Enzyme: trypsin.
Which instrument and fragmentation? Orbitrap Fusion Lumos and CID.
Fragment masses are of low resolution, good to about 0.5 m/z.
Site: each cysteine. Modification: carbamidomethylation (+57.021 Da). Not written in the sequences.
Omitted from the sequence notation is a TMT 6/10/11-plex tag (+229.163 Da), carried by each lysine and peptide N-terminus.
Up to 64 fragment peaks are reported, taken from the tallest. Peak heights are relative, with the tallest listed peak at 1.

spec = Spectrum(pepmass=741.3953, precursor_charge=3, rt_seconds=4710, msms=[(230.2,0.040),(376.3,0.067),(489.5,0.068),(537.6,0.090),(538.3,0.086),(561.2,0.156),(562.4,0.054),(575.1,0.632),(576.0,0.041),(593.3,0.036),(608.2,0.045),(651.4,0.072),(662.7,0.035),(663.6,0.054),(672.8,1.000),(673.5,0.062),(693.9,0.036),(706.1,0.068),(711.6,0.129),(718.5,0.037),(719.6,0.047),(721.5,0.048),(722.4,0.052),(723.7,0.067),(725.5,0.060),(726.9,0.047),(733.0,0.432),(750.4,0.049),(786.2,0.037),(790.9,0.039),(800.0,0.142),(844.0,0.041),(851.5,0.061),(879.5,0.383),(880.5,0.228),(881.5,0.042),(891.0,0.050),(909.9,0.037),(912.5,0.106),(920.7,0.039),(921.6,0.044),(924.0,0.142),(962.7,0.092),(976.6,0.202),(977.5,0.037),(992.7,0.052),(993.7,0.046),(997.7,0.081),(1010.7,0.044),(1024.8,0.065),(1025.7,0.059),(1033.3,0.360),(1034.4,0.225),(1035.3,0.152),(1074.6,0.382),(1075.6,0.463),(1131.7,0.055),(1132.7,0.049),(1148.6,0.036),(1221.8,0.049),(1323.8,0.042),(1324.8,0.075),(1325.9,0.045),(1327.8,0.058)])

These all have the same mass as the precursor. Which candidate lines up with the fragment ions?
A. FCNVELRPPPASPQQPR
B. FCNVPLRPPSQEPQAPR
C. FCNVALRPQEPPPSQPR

FCNVELRPPPASPQQPR (A).

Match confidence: secure
Interpreted peaks:
- 489.5: y9++
- 1074.6: y10
- 537.6: y10++
- 672.8: y12++
- 651.4: b3
- 750.4: b4
- 879.5: b5
- 1148.6: b7
- 575.1: b7++
- 1024.8: b16++
- 1131.7: b7-NH3
- 1324.8: b9-H2O
- 711.6: b10-H2O++
- 722.4: a4
- 851.5: a5
- 1132.7: b7-NH3 isotope